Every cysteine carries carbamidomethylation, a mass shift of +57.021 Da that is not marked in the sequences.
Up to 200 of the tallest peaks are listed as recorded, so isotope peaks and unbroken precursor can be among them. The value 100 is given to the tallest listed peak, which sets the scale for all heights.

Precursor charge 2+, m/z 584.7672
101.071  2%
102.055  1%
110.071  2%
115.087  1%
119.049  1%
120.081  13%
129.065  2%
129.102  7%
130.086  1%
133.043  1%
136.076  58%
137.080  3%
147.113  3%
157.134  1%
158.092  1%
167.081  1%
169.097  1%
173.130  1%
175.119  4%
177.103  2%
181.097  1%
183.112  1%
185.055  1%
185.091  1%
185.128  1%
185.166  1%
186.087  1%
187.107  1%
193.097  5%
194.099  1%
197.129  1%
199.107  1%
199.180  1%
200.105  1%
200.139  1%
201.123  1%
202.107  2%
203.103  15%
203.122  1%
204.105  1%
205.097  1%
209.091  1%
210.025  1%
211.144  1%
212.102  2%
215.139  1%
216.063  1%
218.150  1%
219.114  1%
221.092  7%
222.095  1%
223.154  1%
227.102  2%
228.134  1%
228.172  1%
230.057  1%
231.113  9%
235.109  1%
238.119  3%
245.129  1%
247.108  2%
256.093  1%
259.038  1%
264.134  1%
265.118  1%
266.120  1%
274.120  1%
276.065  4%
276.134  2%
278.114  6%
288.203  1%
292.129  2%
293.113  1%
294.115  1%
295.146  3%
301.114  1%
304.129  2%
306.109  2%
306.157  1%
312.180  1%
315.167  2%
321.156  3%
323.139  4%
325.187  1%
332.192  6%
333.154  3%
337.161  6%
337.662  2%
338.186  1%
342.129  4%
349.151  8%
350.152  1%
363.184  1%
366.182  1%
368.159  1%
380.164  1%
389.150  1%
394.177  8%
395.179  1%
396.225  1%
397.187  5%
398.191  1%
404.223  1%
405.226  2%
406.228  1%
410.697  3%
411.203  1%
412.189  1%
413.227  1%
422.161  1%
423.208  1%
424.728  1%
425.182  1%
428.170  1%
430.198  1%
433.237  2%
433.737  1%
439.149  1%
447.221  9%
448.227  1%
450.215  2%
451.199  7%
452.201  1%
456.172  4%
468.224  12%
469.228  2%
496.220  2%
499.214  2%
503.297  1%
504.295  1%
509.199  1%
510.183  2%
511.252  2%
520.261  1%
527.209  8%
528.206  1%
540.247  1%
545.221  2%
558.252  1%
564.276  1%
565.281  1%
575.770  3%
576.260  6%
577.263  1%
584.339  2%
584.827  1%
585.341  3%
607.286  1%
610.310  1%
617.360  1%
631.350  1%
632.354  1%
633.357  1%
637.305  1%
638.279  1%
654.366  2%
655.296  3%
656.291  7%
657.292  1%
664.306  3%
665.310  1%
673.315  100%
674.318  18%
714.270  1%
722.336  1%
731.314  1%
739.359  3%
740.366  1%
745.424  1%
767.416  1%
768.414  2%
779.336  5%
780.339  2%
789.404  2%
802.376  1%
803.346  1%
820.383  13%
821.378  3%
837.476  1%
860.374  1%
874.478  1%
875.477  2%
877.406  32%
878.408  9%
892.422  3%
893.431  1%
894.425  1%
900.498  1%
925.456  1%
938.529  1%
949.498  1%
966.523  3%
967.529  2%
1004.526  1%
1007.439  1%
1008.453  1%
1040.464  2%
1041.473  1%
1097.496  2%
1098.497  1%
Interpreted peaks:
147.113  y1
218.150  y2
332.192  y3
447.221  y4
576.260  y5
673.315  y6
337.161  y6 2+
820.383  y7
410.697  y7 2+
877.406  y8
1040.464  y9
1097.496  y10
129.065  b2
292.129  b3
349.151  b4
496.220  b5
129.102  y1-H2O
130.086  y1-NH3
200.139  y2-H2O
201.123  y2-NH3
315.167  y3-NH3
430.198  y4-NH3
558.252  y5-H2O
656.291  y6-NH3
802.376  y7-H2O
860.374  y8-NH3
540.247  y10-H2O 2+
274.120  b3-H2O
101.071  a2
264.134  a3
321.156  a4
468.224  a5
158.092  internal NA-CO
177.103  internal GF-CO
186.087  internal NA
193.097  internal GY-CO
199.107  internal PE-CO
205.097  internal GF
209.091  internal PE-H2O
221.092  internal GY
227.102  internal PE
245.129  internal FP
278.114  internal GYG
301.114  internal DNA
342.129  internal PED
368.159  internal YGF
425.182  internal GYGF
456.172  internal PEDN
527.209  internal PEDNA
102.055  immonium E
120.081  immonium F
136.076  immonium Y
137.080  immonium Y M+1
194.099  internal GY-CO M+1
222.095  internal GY M+1
337.662  y6 2+ M+1
350.152  b4 M+1
448.227  y4 M+1
469.228  a5 M+1
577.263  y5 M+1
657.292  y6-NH3 M+1
674.318  y6 M+1
878.408  y8 M+1
1041.473  y9 M+1
1098.497  y10 M+1
ID: AGYGFPEDNAK 99%
Theoretical neutral mass: 1167.5197 Da
Error: +0.2 ppm
Share of listed intensity explained: 65%
Bonds covered: 10 of 10
Observed mass: 1167.520 Da
Order not shown by the fragments: none

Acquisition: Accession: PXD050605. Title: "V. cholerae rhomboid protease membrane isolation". Source species: Vibrio cholerae O1 biovar El Tor str. N16961. Sample conditions: strain: N16961; material: membrane fraction; fraction: gel band 10. The digest was prepared with trypsin. Mass spectrometer used: Orbitrap Fusion Lumos.